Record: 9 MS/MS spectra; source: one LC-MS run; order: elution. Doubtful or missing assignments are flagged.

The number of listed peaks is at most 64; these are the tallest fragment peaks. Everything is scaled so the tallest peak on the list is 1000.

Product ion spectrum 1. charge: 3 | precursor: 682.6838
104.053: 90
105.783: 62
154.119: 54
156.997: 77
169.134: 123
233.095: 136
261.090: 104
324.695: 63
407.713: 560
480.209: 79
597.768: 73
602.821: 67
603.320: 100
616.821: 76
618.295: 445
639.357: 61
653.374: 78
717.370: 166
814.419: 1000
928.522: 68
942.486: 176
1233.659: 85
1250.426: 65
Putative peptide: MENKKLTTSAGAPVSNNQR
Match probability: 0.90
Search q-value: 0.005
Fragment matches: 104.053 imm M; 233.095 a2+; 261.090 b2+; 407.713 y7++; 616.821 b12++; 618.295 y5+; 717.370 y6+; 814.419 y7+; 942.486 y9+

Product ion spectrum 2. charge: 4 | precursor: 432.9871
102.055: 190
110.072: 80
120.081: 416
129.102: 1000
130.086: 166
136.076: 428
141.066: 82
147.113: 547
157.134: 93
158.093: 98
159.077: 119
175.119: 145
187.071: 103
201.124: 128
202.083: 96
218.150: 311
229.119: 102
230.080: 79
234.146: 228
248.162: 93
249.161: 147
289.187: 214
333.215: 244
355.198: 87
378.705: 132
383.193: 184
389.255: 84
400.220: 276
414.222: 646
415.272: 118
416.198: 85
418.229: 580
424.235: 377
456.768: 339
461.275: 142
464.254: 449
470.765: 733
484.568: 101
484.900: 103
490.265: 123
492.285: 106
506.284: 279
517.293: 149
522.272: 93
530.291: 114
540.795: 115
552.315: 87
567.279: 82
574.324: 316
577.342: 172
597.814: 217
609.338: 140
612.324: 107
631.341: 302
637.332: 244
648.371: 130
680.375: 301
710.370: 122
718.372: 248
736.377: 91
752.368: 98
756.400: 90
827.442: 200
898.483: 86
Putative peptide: not identified

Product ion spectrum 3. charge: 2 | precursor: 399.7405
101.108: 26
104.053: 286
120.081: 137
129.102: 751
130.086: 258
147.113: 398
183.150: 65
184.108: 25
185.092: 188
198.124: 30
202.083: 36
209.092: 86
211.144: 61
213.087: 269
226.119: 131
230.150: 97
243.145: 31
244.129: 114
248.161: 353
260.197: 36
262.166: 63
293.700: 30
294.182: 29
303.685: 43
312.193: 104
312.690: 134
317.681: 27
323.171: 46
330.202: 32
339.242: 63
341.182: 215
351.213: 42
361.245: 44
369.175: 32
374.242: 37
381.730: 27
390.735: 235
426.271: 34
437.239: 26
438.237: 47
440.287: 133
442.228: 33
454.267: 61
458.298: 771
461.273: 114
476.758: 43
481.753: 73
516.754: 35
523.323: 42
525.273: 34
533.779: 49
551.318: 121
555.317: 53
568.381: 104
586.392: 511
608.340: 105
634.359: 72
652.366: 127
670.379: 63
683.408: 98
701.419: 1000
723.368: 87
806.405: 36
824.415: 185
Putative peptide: unknown
Part of the spectrum fits: MNKTDFSNLK, 3+, precursor 399.87. Ions: 147.113 y1+; 260.197 y2+; 374.242 y3+; 461.273 y4+; 608.340 y5+; 723.368 y6+; 824.415 y7+

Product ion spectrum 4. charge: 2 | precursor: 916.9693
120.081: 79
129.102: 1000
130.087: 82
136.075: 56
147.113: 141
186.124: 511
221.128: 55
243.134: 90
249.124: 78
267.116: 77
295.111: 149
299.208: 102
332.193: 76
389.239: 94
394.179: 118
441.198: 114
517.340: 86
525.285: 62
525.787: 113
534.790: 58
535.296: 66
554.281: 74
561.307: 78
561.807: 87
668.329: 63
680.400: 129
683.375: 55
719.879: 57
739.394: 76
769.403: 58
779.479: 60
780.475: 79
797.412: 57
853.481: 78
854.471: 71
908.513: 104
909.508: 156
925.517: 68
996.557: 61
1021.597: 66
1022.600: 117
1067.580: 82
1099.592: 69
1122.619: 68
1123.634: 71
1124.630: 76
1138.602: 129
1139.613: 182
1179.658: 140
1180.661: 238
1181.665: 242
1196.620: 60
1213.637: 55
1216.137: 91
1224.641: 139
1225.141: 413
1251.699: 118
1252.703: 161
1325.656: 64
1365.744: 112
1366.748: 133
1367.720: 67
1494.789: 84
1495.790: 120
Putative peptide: MYVLEEAAKADFAFVK selected as M+1
Match probability: 0.90
Fragment matches: 120.081 imm F; 129.102 y1-H2O+; 130.087 y1-NH3+; 136.075 imm Y; 147.113 y1+; 267.116 a2+; 295.111 b2+; 394.179 b3+; 525.285 y10-H2O++; 525.787 y10-NH3++; 719.879 y13++; 769.403 y14++; 797.412 y7+; 925.517 y8+; 996.557 y9+; 1067.580 y10+; 1196.620 y11+; 1325.656 y12+
Likely co-fragmented peptide: IGKPLDDINTAIENAGTLEVYKLEK, 3+, precursor 915.50. Ions: 299.208 b3+; 389.239 y3+; 739.394 b7+; 1138.602 b11+; 1179.658 y10+

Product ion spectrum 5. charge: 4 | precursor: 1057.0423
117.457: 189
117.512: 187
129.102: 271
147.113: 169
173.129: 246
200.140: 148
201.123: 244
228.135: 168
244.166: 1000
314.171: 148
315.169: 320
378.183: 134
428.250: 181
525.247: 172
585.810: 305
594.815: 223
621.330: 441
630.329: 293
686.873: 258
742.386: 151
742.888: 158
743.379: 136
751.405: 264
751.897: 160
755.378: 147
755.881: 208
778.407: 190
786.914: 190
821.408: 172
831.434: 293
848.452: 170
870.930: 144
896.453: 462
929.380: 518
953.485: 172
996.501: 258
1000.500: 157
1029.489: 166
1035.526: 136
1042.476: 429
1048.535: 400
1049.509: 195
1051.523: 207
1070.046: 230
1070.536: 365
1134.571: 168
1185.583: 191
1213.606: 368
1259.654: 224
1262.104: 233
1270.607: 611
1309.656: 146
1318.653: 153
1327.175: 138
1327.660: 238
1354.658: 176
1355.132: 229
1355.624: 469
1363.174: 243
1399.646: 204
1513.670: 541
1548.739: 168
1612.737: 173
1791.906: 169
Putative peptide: unknown

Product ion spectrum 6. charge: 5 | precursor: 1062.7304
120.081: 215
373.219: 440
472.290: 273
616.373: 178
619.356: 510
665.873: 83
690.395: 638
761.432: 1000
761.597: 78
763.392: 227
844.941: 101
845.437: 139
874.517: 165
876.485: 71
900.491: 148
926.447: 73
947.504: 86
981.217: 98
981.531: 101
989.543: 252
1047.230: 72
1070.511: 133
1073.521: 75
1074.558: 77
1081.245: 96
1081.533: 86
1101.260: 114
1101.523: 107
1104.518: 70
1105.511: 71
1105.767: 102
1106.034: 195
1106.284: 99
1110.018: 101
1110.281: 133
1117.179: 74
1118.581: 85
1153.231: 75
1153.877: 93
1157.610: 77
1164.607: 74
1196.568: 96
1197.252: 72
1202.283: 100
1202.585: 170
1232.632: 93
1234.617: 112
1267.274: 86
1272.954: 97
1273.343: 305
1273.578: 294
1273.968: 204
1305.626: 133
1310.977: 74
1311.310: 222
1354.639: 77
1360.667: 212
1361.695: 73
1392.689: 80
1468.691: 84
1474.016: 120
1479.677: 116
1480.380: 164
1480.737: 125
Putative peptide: unidentified

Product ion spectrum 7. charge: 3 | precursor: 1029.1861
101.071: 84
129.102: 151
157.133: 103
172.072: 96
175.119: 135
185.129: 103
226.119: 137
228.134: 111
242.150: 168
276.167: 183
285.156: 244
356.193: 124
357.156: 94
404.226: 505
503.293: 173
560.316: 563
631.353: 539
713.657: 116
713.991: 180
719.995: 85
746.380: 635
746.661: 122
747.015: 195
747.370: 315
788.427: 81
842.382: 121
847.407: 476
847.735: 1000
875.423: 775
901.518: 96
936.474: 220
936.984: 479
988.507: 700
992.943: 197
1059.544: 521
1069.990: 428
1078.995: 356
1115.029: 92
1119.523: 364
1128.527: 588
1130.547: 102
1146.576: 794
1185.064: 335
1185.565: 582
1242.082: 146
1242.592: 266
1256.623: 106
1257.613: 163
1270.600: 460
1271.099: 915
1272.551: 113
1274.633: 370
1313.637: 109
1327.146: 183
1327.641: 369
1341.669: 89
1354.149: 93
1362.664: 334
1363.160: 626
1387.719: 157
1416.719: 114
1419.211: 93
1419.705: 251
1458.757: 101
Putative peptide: no peptide assigned

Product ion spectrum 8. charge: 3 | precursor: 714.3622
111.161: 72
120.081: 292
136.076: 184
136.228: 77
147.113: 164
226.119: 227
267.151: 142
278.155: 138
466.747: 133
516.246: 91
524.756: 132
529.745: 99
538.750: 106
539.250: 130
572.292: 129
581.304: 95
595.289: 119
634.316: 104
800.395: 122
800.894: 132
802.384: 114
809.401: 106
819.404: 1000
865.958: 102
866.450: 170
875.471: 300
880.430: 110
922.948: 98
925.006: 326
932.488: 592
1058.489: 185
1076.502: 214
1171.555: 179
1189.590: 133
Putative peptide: no peptide assigned

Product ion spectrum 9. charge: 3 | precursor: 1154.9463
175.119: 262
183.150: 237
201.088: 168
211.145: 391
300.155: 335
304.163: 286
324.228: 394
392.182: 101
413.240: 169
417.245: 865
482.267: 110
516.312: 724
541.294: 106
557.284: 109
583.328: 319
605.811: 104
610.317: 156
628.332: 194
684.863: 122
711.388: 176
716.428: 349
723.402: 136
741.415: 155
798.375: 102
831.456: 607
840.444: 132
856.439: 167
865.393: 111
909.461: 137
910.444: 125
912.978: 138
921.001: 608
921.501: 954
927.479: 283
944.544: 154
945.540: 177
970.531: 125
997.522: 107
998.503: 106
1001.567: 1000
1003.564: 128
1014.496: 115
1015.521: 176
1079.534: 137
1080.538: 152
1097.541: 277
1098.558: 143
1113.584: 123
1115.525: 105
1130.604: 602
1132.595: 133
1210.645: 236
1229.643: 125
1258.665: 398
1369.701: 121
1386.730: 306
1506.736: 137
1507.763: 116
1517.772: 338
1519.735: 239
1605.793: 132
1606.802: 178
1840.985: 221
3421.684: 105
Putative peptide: unidentified

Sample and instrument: The study covers Cellulophaga lytica and Pseudosulfitobacter pseudonitzschiae. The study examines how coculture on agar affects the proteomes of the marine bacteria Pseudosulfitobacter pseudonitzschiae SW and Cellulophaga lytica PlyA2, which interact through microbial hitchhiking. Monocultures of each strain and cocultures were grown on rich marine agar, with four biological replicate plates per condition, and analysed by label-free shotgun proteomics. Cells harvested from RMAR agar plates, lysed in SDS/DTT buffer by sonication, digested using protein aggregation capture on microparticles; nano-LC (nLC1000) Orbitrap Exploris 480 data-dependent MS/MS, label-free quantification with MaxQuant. Peptides were produced with trypsin as the protease. The mass spectrometer used was Orbitrap Exploris 480, with HCD as the fragmentation method.